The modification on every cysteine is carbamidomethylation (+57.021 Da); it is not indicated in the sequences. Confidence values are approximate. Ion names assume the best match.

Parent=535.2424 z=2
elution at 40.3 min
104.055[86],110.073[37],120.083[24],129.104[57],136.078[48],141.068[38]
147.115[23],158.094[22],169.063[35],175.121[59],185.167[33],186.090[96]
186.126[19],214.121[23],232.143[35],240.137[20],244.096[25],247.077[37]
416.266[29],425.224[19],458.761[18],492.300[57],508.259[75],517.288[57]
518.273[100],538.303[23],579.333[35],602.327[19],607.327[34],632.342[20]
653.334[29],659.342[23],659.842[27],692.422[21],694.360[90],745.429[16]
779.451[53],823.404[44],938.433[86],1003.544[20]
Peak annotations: 104.06 -> imm(M), 120.08 -> imm(F), 158.09 -> y_1-NH3, 175.12 -> y_1, 232.14 -> y_2, 247.08 -> b_2, 508.26 -> y_4, 607.33 -> y_5, 694.36 -> y_6, 823.40 -> y_7, 938.43 -> y_8
Peptide: MN(+0.98)ESVFEGR, probability 99%
Modifications: deamidation on N2
Molecular formula: C44H68N12O17S
Monoisotopic mass: 1068.4546 Da
Matched intensity: 37%
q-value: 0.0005
From protein: Ornithine carbamoyltransferase (argF, A0AAW9K323)
Protein's organism: Carnobacterium maltaromaticum
Precursor neutral mass: 1068.470 Da
Order not fixed by the main ion series: F6-E7

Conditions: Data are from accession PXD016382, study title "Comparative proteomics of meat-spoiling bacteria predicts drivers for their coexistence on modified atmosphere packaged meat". Experimental condition: material: bacterial cells; medium: meat simulation medium; time: exponential growth phase. Protease for the digest: trypsin. Fragmentation by HCD; spectra measured on Q Exactive HF-X.